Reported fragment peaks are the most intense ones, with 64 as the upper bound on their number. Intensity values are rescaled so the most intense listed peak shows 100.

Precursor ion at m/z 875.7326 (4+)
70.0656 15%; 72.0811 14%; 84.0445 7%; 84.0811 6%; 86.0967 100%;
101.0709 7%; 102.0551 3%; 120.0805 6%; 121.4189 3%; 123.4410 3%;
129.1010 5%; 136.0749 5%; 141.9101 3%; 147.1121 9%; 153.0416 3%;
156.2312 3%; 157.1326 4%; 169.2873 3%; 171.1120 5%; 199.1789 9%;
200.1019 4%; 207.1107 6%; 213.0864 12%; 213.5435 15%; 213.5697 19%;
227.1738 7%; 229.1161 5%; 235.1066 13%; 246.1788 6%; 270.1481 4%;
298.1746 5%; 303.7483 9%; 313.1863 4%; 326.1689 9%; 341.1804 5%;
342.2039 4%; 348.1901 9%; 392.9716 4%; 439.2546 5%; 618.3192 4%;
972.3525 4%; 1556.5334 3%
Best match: AYIAQALVQEPDLLILDEPTAALDANHALALVK
Conf.: 60%
Assignments:
70.0656 15% [imm(P)]; 72.0811 14% [imm(V)]; 84.0445 7% [imm(E-H2O)]; 84.0811 6% [imm(K-NH3)]; 86.0967 100% [imm(L/I)];
101.0709 7% [imm(Q)]; 102.0551 3% [imm(E)]; 120.0805 6% [?]; 121.4189 3% [?]; 123.4410 3% [?];
129.1010 5% [y1-H2O]; 136.0749 5% [imm(Y)]; 141.9101 3% [?]; 147.1121 9% [y1]; 153.0416 3% [?];
156.2312 3% [?]; 157.1326 4% [?]; 169.2873 3% [?]; 171.1120 5% [?]; 199.1789 9% [internal-LL-CO];
200.1019 4% [internal-AQ]; 207.1107 6% [a2]; 213.0864 12% [internal-PD]; 213.5435 15% [?]; 213.5697 19% [?];
227.1738 7% [internal-LL]; 229.1161 5% [internal-DL]; 235.1066 13% [b2]; 246.1788 6% [y2]; 270.1481 4% [?];
298.1746 5% [?]; 303.7483 9% [?]; 313.1863 4% [internal-IAQ]; 326.1689 9% [internal-PDL]; 341.1804 5% [internal-PTAA];
342.2039 4% [?]; 348.1901 9% [b3]; 392.9716 4% [?]; 439.2546 5% [internal-PDLL]; 618.3192 4% [b6];
972.3525 4% [?]; 1556.5334 3% [?]

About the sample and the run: The specimen is from Fructobacillus tropaeoli. Sample details: strain: CRL 2034; material: cell-free extract; medium: MRSf; time: 24 h growth; extract: size-exclusion chromatography selenium peak fraction, trypsin digest. Proteins were digested with trypsin. Spectra were recorded on Q Exactive HF using HCD fragmentation.